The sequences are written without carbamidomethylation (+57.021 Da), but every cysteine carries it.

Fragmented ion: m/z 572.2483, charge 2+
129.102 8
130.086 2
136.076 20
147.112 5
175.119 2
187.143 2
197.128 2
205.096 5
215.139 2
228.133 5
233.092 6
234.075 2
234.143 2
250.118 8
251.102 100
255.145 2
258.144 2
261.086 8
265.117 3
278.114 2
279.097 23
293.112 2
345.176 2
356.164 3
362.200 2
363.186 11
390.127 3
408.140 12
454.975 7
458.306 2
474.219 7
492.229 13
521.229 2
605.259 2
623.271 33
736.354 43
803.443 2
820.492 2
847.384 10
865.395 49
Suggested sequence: N[+0.9840]YELMESEK
ID confidence: 99%
Competing matches: n/a
Molecular formula: C48H74N10O20S | Error: +1.7 ppm | Bond coverage: 6 of 8 | Species: Homo sapiens | Observed mass: 1142.482 Da | Residues whose order the peaks leave open: N1-Y2, S7-E8
Fragment matches:
a(2): 251.102
y(7): 865.395
y(6): 736.354
y(5): 623.271
b(2): 279.097
immonium Y: 136.076
y(4): 492.229
b(3): 408.140
y(3): 363.186
y(7)-H2O: 847.384
y(1)-H2O: 129.102
b(2)-H2O: 261.086
y(4)-H2O: 474.219
y(1): 147.112
b(3)-H2O: 390.127
internal-YE-CO: 265.117
y(1)-NH3: 130.086
b(4): 521.229
y(2)-H2O: 258.144
internal-YE: 293.112
y(5)-H2O: 605.259
y(3)-H2O: 345.176

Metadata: The biological source of the sample is Homo sapiens. The digest was prepared with trypsin. Precursors were fragmented using HCD.